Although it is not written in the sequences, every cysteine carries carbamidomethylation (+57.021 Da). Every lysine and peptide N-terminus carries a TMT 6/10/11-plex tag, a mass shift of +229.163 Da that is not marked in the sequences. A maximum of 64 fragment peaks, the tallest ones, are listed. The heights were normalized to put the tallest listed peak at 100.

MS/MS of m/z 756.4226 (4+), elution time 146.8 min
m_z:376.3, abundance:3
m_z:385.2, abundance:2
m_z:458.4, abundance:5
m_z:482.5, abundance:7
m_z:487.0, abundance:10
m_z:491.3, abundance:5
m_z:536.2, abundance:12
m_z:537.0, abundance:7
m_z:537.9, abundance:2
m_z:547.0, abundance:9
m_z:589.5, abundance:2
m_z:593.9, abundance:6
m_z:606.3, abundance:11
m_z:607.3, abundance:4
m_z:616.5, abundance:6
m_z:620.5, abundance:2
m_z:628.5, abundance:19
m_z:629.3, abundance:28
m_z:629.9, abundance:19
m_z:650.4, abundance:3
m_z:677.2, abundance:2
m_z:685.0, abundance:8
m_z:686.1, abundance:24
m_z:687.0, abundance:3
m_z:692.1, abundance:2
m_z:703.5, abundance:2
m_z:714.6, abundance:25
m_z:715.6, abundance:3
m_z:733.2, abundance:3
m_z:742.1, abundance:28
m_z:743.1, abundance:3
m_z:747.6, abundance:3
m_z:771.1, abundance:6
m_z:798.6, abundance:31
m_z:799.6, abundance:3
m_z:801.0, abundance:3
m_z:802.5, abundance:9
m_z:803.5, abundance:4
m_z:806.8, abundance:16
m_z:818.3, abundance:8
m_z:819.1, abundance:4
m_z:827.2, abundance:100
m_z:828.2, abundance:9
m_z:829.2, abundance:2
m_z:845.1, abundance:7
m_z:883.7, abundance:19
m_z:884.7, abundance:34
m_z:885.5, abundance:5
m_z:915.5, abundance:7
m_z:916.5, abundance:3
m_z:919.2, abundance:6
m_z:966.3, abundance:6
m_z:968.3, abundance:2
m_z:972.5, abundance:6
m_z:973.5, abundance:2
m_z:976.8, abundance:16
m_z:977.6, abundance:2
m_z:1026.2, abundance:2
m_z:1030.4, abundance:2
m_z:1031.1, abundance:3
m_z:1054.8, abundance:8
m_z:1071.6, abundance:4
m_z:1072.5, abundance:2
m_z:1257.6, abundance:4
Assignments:
376.3 y1
491.3 y2
606.3 y3
482.5 y4^2
547.0 y5^2
628.5 y6^2
685.0 y7^2
742.1 y8^2
798.6 y9^2
827.2 y10^2
883.7 y11^2
919.2 y12^2
976.8 y13^2
1026.2 y14^2
1054.8 y15^2
616.5 b4
802.5 b5
915.5 b6
972.5 b7
487.0 b7^2
1071.6 b8
536.2 b8^2
1257.6 b10
629.3 b10^2
686.1 b11^2
714.6 b12^2
771.1 b13^2
884.7 b15^2
607.3 y3 13C
803.5 b5 13C
916.5 b6 13C
973.5 b7 13C
1072.5 b8 13C
Possible sequences:
* GTDLWLGVDALGLNIYEKDDK, 99%
Elemental formula: C129[13C]12H223N28[15N]3O41
Theoretical neutral mass: 3021.6631 Da
Backbone bonds with an ion: 17 of 20
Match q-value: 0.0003
Protein match: Ezrin (EZR, P15311)
Observed mass: 3021.661 Da
Order not shown by the fragments: G1-L4

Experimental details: Biological source: Homo sapiens. Conditions of this sample: fraction: 18. Protein cleavage by trypsin. The measurements used Orbitrap Fusion Lumos as the mass spectrometer and CID for fragmentation. Expect fragment mass errors of up to 0.5 m/z.